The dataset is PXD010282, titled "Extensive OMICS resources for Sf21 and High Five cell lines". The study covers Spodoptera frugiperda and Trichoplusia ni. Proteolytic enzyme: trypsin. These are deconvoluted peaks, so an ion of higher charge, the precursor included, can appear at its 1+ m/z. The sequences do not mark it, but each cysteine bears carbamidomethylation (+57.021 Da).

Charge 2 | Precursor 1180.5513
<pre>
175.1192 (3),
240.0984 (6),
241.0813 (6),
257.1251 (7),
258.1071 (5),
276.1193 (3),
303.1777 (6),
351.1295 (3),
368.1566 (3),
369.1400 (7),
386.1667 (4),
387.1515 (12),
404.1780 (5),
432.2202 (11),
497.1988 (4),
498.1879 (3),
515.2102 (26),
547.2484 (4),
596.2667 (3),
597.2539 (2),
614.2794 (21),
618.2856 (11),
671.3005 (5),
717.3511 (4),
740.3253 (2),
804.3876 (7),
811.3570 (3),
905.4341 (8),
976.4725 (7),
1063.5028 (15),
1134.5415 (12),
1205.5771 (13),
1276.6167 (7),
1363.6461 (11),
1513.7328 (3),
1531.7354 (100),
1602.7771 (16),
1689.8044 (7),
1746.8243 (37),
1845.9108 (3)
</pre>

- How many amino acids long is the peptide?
  It has 24 residues.

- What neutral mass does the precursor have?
  A neutral mass of 2359.088 Da follows from (m/z − 1.00728) × 2.

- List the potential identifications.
  (ac)-SEQQVGSAPASAAASATSVADEQR
Confidence: 0.98
Lower-ranked matches: none

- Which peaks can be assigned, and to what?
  [(175.12, "y1"), (303.18, "y2"), (432.22, "y3"), (547.25, "y4"), (618.29, "y5"), (717.35, "y6"), (804.39, "y7"), (905.43, "y8"), (976.47, "y9"), (1063.50, "y10"), (1134.54, "y11"), (1205.58, "y12"), (1276.62, "y13"), (1363.65, "y14"), (1531.74, "y16"), (1602.78, "y17"), (1689.80, "y18"), (1746.82, "y19"), (1845.91, "y20"), (387.15, "b3"), (515.21, "b4"), (614.28, "b5"), (671.30, "b6"), (1513.73, "y16-18"), (241.08, "b2-18"), (369.14, "b3-18"), (497.20, "b4-18"), (498.19, "b4-17"), (596.27, "b5-18"), (597.25, "b5-17"), (740.33, "b7-18"), (811.36, "b8-18"), (240.10, "int. EQ-18"), (257.13, "int. QQ"), (258.11, "int. EQ"), (368.16, "int. EQQ-18"), (386.17, "int. EQQ")]

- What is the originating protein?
  Elongin-C (LOC113494207, A0A7E5VIX7, Trichoplusia ni), residues 2 to 25.

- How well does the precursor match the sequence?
  Compared with the calculated m/z (1180.5517), the error amounts to -0.3 ppm.

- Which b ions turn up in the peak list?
  b3, b4, b5 and b6.